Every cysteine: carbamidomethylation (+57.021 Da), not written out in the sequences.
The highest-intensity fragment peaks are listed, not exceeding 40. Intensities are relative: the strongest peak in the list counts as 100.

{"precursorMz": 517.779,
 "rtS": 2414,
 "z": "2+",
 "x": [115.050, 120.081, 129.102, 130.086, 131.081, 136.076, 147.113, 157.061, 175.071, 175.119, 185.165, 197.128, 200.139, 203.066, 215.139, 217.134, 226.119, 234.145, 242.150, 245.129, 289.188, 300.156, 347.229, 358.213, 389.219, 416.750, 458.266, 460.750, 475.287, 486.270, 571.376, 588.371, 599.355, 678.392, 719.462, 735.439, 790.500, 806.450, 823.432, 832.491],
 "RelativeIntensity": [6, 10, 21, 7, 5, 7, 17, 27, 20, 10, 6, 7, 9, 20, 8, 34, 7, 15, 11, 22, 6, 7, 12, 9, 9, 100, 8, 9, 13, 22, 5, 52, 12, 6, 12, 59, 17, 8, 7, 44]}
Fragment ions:
ion	m/z
y1 +K	147.113
y2 +S	234.145
y3 +I	347.229
y4 +Q	475.287
y5 +L	588.371
y6 +F	735.439
y7 +P	832.491
y7++	416.750
b2 +SD	203.066
y1-H2O	129.102
y1-NH3	130.086
y4-NH3	458.266
a2	175.071
internal-PF-CO	217.134
internal-LQ	242.150
internal-PF	245.129
internal-PFL	358.213
internal-FLQ	389.219
internal-PFLQ	486.270
internal-PFLQI	599.355
imm. F	120.081
Sequences that fit:
1) SDPFLQISK (likely)
2) SDPFLQLSK (unlikely)
Neutral mass: 1033.543 Da

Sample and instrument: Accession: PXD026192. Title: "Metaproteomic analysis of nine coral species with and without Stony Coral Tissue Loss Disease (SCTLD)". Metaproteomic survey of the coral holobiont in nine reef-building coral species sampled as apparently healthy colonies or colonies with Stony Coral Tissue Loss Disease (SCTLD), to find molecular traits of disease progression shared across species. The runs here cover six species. Sample details: organism: Dichocoenia stokesii; material: coral nubbin (tissue with skeleton). Cleavage enzyme: trypsin. Acquisition instrument: Orbitrap Fusion Lumos.